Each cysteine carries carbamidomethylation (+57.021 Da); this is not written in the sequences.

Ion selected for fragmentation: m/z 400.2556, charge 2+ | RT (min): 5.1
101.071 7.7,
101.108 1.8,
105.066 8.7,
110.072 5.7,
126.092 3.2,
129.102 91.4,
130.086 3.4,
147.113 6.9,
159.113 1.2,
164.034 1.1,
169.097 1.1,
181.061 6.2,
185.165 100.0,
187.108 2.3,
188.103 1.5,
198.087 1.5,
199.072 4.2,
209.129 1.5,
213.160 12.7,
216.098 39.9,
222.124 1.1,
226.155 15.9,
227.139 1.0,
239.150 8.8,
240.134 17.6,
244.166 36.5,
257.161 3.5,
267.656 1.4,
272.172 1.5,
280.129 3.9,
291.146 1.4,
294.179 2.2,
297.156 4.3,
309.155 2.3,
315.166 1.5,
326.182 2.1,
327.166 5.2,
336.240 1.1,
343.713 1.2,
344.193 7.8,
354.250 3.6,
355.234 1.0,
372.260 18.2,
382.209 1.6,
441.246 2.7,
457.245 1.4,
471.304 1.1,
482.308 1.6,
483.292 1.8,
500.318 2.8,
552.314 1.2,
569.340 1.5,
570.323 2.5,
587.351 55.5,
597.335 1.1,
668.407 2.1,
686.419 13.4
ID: LVSQKPK
Assignment confidence: secure
Competing matches: none in contention
Precursor error: +0.4 ppm | Share of listed intensity explained: 85% | Bonds covered: 6 of 6 | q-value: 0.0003
Fragment ions:
101.071 7.7 = imm. Q,
101.108 1.8 = imm. K,
105.066 8.7 = ?,
110.072 5.7 = ?,
126.092 3.2 = ?,
129.102 91.4 = y1-H2O,
130.086 3.4 = y1-NH3,
147.113 6.9 = y1,
159.113 1.2 = VS-CO internal,
164.034 1.1 = ?,
169.097 1.1 = VS-H2O internal,
181.061 6.2 = ?,
185.165 100.0 = a2,
187.108 2.3 = VS internal,
188.103 1.5 = SQ-CO internal,
198.087 1.5 = SQ-H2O internal,
199.072 4.2 = ?,
209.129 1.5 = ?,
213.160 12.7 = b2,
216.098 39.9 = SQ internal,
222.124 1.1 = ?,
226.155 15.9 = y2-H2O,
227.139 1.0 = y2-NH3,
239.150 8.8 = ?,
240.134 17.6 = ?,
244.166 36.5 = y2,
257.161 3.5 = QK internal,
267.656 1.4 = ?,
272.172 1.5 = ?,
280.129 3.9 = ?,
291.146 1.4 = ?,
294.179 2.2 = y5++,
297.156 4.3 = VSQ-H2O internal,
309.155 2.3 = ?,
315.166 1.5 = VSQ internal,
326.182 2.1 = SQK-H2O internal,
327.166 5.2 = ?,
336.240 1.1 = ?,
343.713 1.2 = y6++,
344.193 7.8 = SQK internal,
354.250 3.6 = y3-H2O,
355.234 1.0 = y3-NH3,
372.260 18.2 = y3,
382.209 1.6 = ?,
441.246 2.7 = SQKP internal,
457.245 1.4 = ?,
471.304 1.1 = ?,
482.308 1.6 = y4-H2O,
483.292 1.8 = y4-NH3,
500.318 2.8 = y4,
552.314 1.2 = ?,
569.340 1.5 = y5-H2O,
570.323 2.5 = y5-NH3,
587.351 55.5 = y5,
597.335 1.1 = ?,
668.407 2.1 = y6-H2O,
686.419 13.4 = y6

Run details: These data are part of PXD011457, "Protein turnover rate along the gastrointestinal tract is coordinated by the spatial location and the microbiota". The biological material was derived from Mus musculus. Sample conditions: fraction: SAX fraction pH 11. Cleaved with trypsin. MS2 fragmentation method: HCD.